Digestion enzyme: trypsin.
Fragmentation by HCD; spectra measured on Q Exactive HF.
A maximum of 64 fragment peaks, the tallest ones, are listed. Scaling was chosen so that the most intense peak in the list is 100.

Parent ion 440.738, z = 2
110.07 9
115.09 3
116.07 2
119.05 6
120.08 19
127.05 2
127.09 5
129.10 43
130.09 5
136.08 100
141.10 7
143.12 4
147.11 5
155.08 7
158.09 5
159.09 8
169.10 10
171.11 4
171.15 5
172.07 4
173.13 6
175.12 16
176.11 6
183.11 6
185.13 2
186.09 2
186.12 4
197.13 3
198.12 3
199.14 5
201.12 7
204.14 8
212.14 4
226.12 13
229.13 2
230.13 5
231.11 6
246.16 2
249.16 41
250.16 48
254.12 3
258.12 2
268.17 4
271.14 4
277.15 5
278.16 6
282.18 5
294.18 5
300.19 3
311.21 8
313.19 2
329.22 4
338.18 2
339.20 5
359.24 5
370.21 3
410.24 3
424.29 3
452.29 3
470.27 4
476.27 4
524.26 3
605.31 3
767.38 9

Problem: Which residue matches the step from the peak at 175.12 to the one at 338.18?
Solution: Delta = 163.06; match: tyrosine (Y) (residue mass 163.06).

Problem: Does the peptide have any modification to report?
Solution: Nope.

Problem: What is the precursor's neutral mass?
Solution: The m/z less the proton mass (1.00728), all multiplied by 2, is 879.461 Da.

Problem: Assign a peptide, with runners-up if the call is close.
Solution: IGSVWYR, very likely

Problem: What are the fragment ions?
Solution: Y immonium 136.08, a2 143.12, y1-NH3 158.09, W immonium 159.09, b2 171.11, y1 175.12, y2 338.18, b4-H2O 339.20, y3 524.26, y6 767.38